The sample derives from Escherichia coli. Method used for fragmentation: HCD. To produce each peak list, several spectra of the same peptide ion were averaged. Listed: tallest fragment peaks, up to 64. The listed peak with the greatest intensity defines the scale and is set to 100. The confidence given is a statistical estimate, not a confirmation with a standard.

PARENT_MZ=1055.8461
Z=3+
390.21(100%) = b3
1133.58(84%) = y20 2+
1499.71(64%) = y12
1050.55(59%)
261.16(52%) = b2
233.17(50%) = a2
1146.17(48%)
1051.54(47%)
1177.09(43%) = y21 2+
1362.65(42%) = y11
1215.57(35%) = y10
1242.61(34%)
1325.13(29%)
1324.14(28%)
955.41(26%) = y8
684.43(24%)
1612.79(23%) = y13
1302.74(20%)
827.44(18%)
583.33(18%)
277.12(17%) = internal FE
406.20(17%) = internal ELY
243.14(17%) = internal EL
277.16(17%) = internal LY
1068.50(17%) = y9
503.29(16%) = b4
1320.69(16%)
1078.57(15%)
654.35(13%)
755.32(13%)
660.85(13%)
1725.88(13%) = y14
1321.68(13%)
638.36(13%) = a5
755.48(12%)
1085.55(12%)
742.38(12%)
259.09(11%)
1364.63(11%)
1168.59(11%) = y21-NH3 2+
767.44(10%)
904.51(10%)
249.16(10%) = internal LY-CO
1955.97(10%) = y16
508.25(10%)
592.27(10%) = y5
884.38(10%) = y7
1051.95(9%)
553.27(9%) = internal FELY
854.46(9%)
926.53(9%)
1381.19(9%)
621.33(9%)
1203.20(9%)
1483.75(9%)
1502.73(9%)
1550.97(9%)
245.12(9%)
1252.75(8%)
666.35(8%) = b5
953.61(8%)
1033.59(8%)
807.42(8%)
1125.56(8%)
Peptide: LFELYM(+15.99)SPGGVTELIHFFIAEYSDSQR
Chance of being right: 0.99
PTMs: oxidation on M6
Elemental formula: C146H213N33O44S
Calculated monoisotopic mass: 3164.5165 Da
Share of listed intensity explained: 53%
Residues whose order the peaks leave open: L1-F2, P8-V11, T12-E13, E21-Y22, S23-R27